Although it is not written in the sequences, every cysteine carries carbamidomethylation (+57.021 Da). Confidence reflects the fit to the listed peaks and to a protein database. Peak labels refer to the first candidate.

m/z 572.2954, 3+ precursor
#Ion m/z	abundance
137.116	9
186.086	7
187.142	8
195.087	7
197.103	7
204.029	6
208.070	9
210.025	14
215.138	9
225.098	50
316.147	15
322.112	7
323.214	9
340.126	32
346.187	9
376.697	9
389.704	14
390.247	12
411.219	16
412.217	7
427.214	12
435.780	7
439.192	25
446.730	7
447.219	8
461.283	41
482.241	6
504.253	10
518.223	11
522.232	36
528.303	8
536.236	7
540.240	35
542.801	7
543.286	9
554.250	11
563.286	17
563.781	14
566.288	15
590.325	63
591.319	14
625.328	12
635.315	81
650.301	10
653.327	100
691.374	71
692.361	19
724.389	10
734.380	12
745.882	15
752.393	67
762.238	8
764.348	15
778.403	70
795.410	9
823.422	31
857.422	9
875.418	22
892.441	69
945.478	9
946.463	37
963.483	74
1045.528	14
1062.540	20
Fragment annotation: 390.247: y3; 461.283: y4; 590.325: y5; 691.374: y6; 346.187: y6^2+; 778.403: y7; 389.704: y7^2+; 892.441: y8; 446.730: y8^2+; 963.483: y9; 482.241: y9^2+; 1062.540: y10; 745.882: y14^2+; 543.286: y15^3+; 225.098: b2; 340.126: b3; 439.192: b4; 540.240: b5; 653.327: b6; 752.393: b7; 376.697: b7^2+; 823.422: b8; 412.217: b8^2+; 563.286: b11^2+; 875.418: y8-NH3; 945.478: y9-H2O; 946.463: y9-NH3; 1045.528: y10-NH3; 322.112: b3-H2O; 522.232: b5-H2O; 635.315: b6-H2O; 734.380: b7-H2O; 504.253: b10-NH3^2+; 197.103: a2; 625.328: a6; 566.288: p-H2O^3+; 186.086: internal-AN; 187.142: internal-TI-CO; 215.138: internal-TI; 316.147: internal-DVT
Top hit: SHDVTIVANSTEASRK
Est. probability: 99%
Formula: C70H119N23O27 | Calculated mass: 1713.8646 Da | Precursor mass error: -0.1 ppm | Bond coverage: 13 of 15 | Precursor neutral mass: 1713.864 Da | Stretches of unproven order: S14-K16

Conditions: Digestion protease: trypsin. Acquisition details: instrument Orbitrap Fusion, fragmentation HCD.